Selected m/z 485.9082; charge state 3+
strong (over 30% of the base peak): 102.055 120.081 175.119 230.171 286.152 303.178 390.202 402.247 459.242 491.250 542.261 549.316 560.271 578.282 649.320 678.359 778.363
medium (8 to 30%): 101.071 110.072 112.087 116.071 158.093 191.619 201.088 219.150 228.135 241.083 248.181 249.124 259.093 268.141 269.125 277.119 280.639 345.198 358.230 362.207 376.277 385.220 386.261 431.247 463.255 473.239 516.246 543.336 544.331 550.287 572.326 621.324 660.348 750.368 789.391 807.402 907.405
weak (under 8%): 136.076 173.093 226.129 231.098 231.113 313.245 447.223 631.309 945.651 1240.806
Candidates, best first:
#1 (tmt)-C(cam)TSAEEFVQR 0.99
Modifications: a TMT 6/10/11-plex tag on the N-terminus and carbamidomethylation on C1
Chemical formula: C58[13C]4H99N16[15N]O21S
Intensity explained: 76%
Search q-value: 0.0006
Organism: Homo sapiens
Measured neutral mass: 1454.703 Da
Assigned peaks: 101.071 (Imm-Q), 102.055 (Imm-E), 112.087 (Imm-R-NH3), 120.081 (Imm-F), 158.093 (y1-NH3), 173.093 (int. AE-CO), 175.119 (y1), 201.088 (int. AE), 228.135 (int. VQ), 230.171 (whole tag), 231.098 (int. EE-CO), 241.083 (int. EE-H2O), 249.124 (int. EF-CO), 259.093 (int. EE), 277.119 (int. EF), 286.152 (y2-NH3), 303.178 (y2), 362.207 (a1), 385.220 (y3-NH3), 390.202 (b1), 402.247 (y3), 463.255 (a2), 473.239 (b2-H2O), 491.250 (b2), 549.316 (y4), 550.287 (a3), 560.271 (b3-H2O), 578.282 (b3), 621.324 (a4), 631.309 (b4-H2O), 649.320 (b4), 660.348 (y5-H2O), 678.359 (y5), 750.368 (a5), 778.363 (b5), 789.391 (y6-H2O), 807.402 (y6), 907.405 (b6)

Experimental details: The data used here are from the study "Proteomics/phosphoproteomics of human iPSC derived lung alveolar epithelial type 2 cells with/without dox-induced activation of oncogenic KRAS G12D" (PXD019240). The origin of the sample is Homo sapiens. Protein digestion was performed with trypsin. Instrument used: Q Exactive HF-X. These are deconvoluted peaks, so an ion of higher charge, the precursor included, can appear at its 1+ m/z.